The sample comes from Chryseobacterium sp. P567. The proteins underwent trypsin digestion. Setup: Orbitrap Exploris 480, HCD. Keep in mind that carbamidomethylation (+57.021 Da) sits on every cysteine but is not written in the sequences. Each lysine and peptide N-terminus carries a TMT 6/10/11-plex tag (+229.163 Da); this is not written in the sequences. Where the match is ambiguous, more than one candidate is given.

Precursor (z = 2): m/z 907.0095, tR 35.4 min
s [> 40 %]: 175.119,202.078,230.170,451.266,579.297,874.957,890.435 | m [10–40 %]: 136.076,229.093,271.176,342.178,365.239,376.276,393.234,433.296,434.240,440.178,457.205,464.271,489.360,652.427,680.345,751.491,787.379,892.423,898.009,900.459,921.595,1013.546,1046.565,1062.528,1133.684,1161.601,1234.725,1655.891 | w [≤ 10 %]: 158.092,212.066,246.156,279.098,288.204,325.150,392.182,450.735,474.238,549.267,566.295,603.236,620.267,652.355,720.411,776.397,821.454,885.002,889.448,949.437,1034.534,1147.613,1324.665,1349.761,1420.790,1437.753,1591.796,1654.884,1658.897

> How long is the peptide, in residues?
Residue count: 12.

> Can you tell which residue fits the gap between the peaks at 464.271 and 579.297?
The separation is 115.026, consistent with aspartate (D) at residue mass 115.027.

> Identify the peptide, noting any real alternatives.
YADTPN[+0.9840]GIVYLK
How sure: high
Alternative assignments: n/a

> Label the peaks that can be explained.
y1: 376.276
y2: 489.360
y3: 652.427
y4: 751.491
y6: 921.595
y8: 1133.684
y9: 1234.725
y10: 1349.761
y11: 1420.790
b1: 393.234
b2: 464.271
b3: 579.297
b4: 680.345
b6: 892.423
b7: 949.437
b8: 1062.528
b9: 1161.601
b10: 1324.665
b11: 1437.753
a1: 365.239
a4: 652.355
a8: 1034.534
prec-H2O^2: 898.009
Y immonium: 136.076
cleaved tag: 230.170